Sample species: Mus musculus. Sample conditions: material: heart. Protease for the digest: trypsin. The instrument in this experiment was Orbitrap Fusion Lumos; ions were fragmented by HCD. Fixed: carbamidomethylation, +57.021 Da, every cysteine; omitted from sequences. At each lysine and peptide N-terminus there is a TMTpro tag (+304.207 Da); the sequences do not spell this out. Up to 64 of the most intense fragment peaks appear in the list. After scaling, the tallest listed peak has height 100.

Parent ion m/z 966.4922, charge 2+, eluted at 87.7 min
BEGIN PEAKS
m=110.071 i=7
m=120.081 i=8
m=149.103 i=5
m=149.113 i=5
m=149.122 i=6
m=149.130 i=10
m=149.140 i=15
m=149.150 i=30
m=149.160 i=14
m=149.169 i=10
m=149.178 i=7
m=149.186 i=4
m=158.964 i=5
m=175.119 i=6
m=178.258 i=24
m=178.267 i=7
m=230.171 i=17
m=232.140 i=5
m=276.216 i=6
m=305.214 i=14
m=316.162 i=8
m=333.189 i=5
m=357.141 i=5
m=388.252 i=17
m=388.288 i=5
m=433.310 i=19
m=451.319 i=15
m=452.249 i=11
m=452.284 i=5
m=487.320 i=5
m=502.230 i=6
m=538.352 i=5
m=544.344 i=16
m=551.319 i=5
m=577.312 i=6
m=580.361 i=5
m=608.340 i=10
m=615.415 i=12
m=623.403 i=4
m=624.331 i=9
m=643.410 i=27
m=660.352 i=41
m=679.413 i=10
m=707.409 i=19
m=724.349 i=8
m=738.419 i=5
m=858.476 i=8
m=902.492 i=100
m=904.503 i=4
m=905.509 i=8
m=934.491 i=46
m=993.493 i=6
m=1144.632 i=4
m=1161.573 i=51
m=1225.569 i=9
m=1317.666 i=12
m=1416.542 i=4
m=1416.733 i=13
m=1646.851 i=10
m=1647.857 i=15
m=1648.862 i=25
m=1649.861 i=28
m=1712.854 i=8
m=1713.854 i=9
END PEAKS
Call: M[+15.9949]VGVPAAFDM[+15.9949]MLTGR (85%) or M[+15.9949]VGVPAAFDMM[+15.9949]LTGR (5%)
These differ only in where the modification sits.
Chemical formula: C77[13C]7H139N19[15N]2O24S3; Monoisotopic mass: 1930.9640 Da; Precursor mass error: +3.0 ppm; Explained intensity: 40%; Backbone bonds with an ion: 9 of 14; Protein's organism: Mus musculus; Stretches of unproven order: P5-D9, M11-L12
Explained peaks for the leading candidate:
BEGIN PEAKS
m=110.071 i=7 "?"
m=120.081 i=8 "imm(F)"
m=149.103 i=5 "?"
m=149.113 i=5 "?"
m=149.122 i=6 "?"
m=149.130 i=10 "?"
m=149.140 i=15 "?"
m=149.150 i=30 "?"
m=149.160 i=14 "?"
m=149.169 i=10 "?"
m=149.178 i=7 "?"
m=149.186 i=4 "?"
m=158.964 i=5 "?"
m=175.119 i=6 "y1"
m=178.258 i=24 "?"
m=178.267 i=7 "?"
m=230.171 i=17 "?"
m=232.140 i=5 "y2"
m=276.216 i=6 "?"
m=305.214 i=14 "whole tag"
m=316.162 i=8 "y3-NH3"
m=333.189 i=5 "y3"
m=357.141 i=5 "?"
m=388.252 i=17 "?"
m=388.288 i=5 "?"
m=433.310 i=19 "?"
m=451.319 i=15 "?"
m=452.249 i=11 "b1"
m=452.284 i=5 "?"
m=487.320 i=5 "b2-CH4SO"
m=502.230 i=6 "?"
m=538.352 i=5 "?"
m=544.344 i=16 "b3-CH4SO"
m=551.319 i=5 "b2"
m=577.312 i=6 "y5"
m=580.361 i=5 "?"
m=608.340 i=10 "b3"
m=615.415 i=12 "?"
m=623.403 i=4 "?"
m=624.331 i=9 "?"
m=643.410 i=27 "b4-CH4SO"
m=660.352 i=41 "y6-CH4SO"
m=679.413 i=10 "a4"
m=707.409 i=19 "b4"
m=724.349 i=8 "y6"
m=738.419 i=5 "?"
m=858.476 i=8 "?"
m=902.492 i=100 "?"
m=904.503 i=4 "?"
m=905.509 i=8 "?"
m=934.491 i=46 "precursor-CH4SO²⁺"
m=993.493 i=6 "?"
m=1144.632 i=4 "b9-CH4SO"
m=1161.573 i=51 "y11-CH4SO"
m=1225.569 i=9 "y11"
m=1317.666 i=12 "y13-CH4SO"
m=1416.542 i=4 "?"
m=1416.733 i=13 "y14-CH4SO"
m=1646.851 i=10 "?"
m=1647.857 i=15 "?"
m=1648.862 i=25 "?"
m=1649.861 i=28 "?"
m=1712.854 i=8 "?"
m=1713.854 i=9 "?"
END PEAKS